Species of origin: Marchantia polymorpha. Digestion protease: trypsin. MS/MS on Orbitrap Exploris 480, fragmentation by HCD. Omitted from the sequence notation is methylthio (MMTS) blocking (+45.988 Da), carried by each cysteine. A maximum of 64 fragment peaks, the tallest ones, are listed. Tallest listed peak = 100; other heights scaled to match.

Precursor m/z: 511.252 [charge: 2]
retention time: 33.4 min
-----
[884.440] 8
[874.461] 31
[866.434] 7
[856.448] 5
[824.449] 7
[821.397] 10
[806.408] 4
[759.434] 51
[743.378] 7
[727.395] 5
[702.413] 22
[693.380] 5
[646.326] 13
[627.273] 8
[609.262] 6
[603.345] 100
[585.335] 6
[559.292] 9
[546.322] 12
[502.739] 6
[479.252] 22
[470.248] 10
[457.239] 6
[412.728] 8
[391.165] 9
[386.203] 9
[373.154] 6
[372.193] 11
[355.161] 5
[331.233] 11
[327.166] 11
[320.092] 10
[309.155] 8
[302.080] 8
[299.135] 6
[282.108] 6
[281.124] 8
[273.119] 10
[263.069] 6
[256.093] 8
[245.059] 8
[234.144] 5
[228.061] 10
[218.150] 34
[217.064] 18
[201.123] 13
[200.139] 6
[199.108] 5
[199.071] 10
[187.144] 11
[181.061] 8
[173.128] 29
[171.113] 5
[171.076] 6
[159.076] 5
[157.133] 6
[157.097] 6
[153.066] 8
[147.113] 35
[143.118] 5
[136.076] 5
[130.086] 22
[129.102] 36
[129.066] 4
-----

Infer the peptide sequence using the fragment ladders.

A neutral mass of 1020.489 Da follows from the precursor at m/z 511.252 with charge 2+.

Start at 19.018 (water plus a proton) and follow the y series from the C-terminus:
y1 147.113: +128.095 = K
y2 218.150: +71.037 = A
y3 331.233: +113.083 = L/I
y5 546.322: +215.089 = possibly N + T, or Q + S
y6 603.345: +57.023 = G
y7 702.413: +99.068 = V
y8 759.434: +57.021 = G
y9 874.461: +115.027 = tentatively D
Subtract the last y ion from the whole peptide (MH+): 147.04 = M(+15.99)

We read the b series from the N-terminus, starting from a proton (1.007):
b2 263.069: +262.062 = possibly C(+45.99) + L/I, or D + M(+15.99), or M + M
b3 320.092: +57.023 = G

Sequence with mass gaps: M(ox)(115.027 Da)GVG(215.089 Da)LAK. L is written for L/I.

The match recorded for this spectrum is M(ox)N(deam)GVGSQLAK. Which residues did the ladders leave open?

115.027: N(deam), 115.027 by calculation
215.089: SQ, 215.091 by calculation
Total: 1020.491 Da calculated, 1020.489 Da from the precursor.

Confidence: very strong
Matched peaks:
603.35 → y6+
759.43 → y8+
129.10 → y1-H2O+
147.11 → y1+
218.15 → y2+
874.46 → y9+
702.41 → y7+
479.25 → p-CH4SO++
130.09 → y1-NH3+
201.12 → y2-NH3+
546.32 → y5+
331.23 → y3+
273.12 → int. GSQ
199.07 → b2-CH4SO+
320.09 → b3+
386.20 → int. GSQL
302.08 → b3-H2O+
627.27 → b7-CH4SO+
256.09 → b3-CH4SO+
245.06 → b2-H2O+
502.74 → p-NH3++
200.14 → y2-H2O+
157.10 → int. GV
585.34 → y6-H2O+
263.07 → b2+
856.45 → y9-H2O+
355.16 → b4-CH4SO+